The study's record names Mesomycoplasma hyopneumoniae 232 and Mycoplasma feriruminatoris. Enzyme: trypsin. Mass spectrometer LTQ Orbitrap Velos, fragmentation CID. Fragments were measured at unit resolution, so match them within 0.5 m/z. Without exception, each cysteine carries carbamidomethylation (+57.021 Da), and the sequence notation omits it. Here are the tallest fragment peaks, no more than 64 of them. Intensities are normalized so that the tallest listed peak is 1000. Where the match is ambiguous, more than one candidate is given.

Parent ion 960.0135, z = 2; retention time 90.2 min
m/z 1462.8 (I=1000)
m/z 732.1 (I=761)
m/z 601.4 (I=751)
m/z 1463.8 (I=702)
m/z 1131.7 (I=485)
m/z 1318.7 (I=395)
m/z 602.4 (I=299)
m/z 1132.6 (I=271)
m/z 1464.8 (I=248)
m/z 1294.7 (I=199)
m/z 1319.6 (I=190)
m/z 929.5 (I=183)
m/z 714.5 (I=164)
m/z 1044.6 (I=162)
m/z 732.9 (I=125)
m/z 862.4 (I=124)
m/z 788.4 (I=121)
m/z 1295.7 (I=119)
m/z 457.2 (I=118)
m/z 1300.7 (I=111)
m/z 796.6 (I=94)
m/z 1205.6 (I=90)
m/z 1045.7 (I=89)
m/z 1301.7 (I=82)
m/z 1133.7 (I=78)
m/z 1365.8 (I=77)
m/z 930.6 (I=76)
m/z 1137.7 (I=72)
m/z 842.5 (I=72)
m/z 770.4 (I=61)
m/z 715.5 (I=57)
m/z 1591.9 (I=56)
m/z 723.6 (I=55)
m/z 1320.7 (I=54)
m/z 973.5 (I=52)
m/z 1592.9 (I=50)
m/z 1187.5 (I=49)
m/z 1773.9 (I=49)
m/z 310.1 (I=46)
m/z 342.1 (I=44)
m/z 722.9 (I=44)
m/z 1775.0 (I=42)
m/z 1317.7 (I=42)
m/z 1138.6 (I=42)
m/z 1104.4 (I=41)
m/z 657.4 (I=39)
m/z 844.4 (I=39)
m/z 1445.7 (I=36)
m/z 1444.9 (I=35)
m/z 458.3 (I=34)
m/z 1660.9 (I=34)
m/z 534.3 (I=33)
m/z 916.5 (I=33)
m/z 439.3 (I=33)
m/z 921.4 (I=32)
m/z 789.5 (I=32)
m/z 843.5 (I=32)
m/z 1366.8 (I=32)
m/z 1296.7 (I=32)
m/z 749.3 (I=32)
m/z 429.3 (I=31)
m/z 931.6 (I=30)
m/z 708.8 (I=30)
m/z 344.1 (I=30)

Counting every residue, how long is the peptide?
Peptide length = 17 residues.

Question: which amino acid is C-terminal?
Lysine [K].

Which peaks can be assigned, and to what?
y13 1462.8, y13++ 732.1, y5 601.4, y13 isotope 1463.8, y10 1131.7, b12 1318.7, y5 isotope 602.4, y10 isotope 1132.6, y11 1294.7, b12 isotope 1319.6, y8 929.5, y6 714.5, y9 1044.6, b7 788.4, y11 isotope 1295.7, b4 457.2, b12-H2O 1300.7, y14++ 796.6, b11 1205.6, y9 isotope 1045.7, b12-H2O isotope 1301.7, y12 1365.8, y8 isotope 930.6, y7 842.5, b7-H2O 770.4, y6 isotope 715.5, y14 1591.9, b9-NH3 973.5, y14 isotope 1592.9, b11-H2O 1187.5, b3-H2O 310.1, y13-H2O++ 722.9, y13-NH3 1445.7, y13-H2O 1444.9, b4 isotope 458.3, b4-H2O 439.3, b7 isotope 789.5, y7 isotope 843.5, y12 isotope 1366.8, a4 429.3

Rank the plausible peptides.
ITIEPAYSDSQIPMLIK - secure, 99%

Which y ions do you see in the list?
y5, y6, y7, y8, y9, y10, y11, y12, y13 and y14.

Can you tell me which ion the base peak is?
Ion: y13. m/z: 1462.8. Corresponds to the last 13 residues (PAYSDSQIPMLIK), charge 1+.